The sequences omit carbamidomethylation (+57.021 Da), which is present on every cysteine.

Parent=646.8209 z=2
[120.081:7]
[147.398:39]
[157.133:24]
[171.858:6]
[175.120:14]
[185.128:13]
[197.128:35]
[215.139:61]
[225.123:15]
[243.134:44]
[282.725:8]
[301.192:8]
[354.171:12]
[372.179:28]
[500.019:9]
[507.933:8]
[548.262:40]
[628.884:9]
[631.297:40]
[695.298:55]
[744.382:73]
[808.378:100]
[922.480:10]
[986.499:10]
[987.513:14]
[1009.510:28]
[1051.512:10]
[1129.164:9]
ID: ELEILM[+15.9949]MQNR
Posterior probability: 98%
PTMs: oxidation on M6 | Formula: C53H93N15O18S2 | Explained intensity: 66% | Bonds covered: 6 of 9 | Neutral mass: 1291.627 Da | Residues whose order the peaks leave open: E1-L2, M7-N9
Explained peaks: 175.120 = y1, 215.139 = a2, 225.123 = b2-H2O, 243.134 = b2, 354.171 = b3-H2O, 372.179 = b3, 548.262 = y4, 631.297 = y5-CH4SO, 695.298 = y5, 744.382 = y6-CH4SO, 808.378 = y6

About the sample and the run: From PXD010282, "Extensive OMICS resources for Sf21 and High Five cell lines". The study covers Spodoptera frugiperda and Trichoplusia ni. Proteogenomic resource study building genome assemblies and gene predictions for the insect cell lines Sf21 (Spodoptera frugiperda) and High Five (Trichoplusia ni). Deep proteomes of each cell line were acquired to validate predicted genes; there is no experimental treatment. Digest: trypsin. Fragment m/z values are singly charged equivalents where a charge could be assigned, and as recorded otherwise.